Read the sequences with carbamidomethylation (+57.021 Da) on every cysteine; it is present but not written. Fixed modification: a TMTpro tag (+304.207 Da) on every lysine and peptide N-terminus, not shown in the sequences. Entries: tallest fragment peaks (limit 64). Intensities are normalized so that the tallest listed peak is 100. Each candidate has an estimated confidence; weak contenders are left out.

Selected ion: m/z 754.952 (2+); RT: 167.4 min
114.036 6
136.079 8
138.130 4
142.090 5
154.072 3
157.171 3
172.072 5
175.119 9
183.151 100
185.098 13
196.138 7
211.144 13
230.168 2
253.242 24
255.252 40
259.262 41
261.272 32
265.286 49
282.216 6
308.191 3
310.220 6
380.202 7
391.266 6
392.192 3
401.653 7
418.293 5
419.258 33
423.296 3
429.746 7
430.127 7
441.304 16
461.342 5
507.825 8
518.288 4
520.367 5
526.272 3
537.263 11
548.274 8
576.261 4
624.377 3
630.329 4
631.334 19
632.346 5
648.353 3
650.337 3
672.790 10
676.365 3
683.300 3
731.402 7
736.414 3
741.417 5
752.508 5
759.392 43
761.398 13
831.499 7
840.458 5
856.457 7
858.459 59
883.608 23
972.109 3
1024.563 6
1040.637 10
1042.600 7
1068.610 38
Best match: NPDQVPIPIVL 99%
Mods: only the fixed ones
Formula: C64[13C]7H118N14[15N]2O19
Calculated mass: 1507.8935 Da
Explained intensity: 25%
Protein match: Rho GTPase-activating protein 1 (Arhgap1, G3GYJ1)
Position in protein: 253-263
Specificity: one end was not made by the enzyme
Order not fixed by the main ion series: P2-D3, P6-I7, P8-L11
Matched peaks: 441.304 -> y4; 419.258 -> b1; 631.334 -> b3; 759.392 -> b4; 858.459 -> b5; 423.296 -> y4-H2O; 840.458 -> b5-H2O; 391.266 -> a1; 731.402 -> a4; 537.263 -> PDQVP internal

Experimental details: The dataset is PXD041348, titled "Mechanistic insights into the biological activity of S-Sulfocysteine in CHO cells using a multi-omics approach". The analysed material came from Cricetulus griseus. Experimental condition: run type: fraction series; strain: CHO-K1 GS; material: cells; extract: tryptic peptides, high pH reversed-phase fraction; fraction: fraction 2. The peptides come from proteins digested with trypsin. The peptides were measured on timsTOF Pro.